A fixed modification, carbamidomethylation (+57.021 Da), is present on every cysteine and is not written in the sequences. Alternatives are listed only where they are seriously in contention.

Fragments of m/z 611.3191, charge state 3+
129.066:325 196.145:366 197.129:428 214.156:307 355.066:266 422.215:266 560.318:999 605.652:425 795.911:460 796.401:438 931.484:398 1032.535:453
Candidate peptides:
#1 QIGNLHHTEEISNLAR | highly likely
Elemental formula: C77H126N26O26
Precursor error: +1.0 ppm
Matched intensity: 64%
Cleavages seen: 4 of 15
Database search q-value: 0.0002
Protein: Acetyl-CoA carboxylase (pod-2, H2L0M0)
Organism: Caenorhabditis elegans
Precursor neutral mass: 1830.935 Da
Residues whose order the peaks leave open: Q1-I2, G3-H7, E9-I11, S12-R16
Ions assigned:
| m/z | ion |
|---|---|
| 214.156 | a2 |
| 422.215 | int GNLH |
| 560.318 | y5 |
| 605.652 | p-NH3+++ |
| 795.911 | y14++ |
| 931.484 | y8 |
| 1032.535 | y9 |

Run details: The sample derives from Caenorhabditis elegans. The sample was digested using trypsin. Acquired on Q Exactive HF with HCD.